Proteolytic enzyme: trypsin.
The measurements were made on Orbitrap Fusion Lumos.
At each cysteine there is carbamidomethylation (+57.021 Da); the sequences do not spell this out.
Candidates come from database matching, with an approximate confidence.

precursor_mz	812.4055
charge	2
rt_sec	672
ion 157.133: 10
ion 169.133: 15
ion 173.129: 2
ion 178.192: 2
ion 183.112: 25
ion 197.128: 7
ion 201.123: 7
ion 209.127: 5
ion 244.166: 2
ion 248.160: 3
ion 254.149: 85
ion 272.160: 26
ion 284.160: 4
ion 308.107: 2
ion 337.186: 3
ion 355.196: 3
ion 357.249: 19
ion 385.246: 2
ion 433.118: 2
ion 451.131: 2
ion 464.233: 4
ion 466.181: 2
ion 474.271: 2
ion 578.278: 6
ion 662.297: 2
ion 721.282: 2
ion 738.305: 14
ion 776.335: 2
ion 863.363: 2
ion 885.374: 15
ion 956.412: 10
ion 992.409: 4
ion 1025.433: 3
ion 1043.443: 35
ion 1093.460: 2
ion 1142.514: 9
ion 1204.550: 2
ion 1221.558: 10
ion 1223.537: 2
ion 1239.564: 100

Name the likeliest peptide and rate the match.
#1 LSAIPVSAFCNSETK [99%]

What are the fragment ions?
169.133: internal PV-28
173.129: a2
183.112: b2-18
197.128: internal PV
201.123: b2
244.166: a3
248.160: y2
254.149: b3-18
272.160: b3
284.160: internal PVS
308.107: internal FC
355.196: internal PVSA
357.249: a4
385.246: b4
464.233: y4
578.278: y5
662.297: internal PVSAFC
721.282: y6-17
738.305: y6
885.374: y7
956.412: y8
1025.433: y9-18
1043.443: y9
1142.514: y10
1221.558: y11-18
1239.564: y11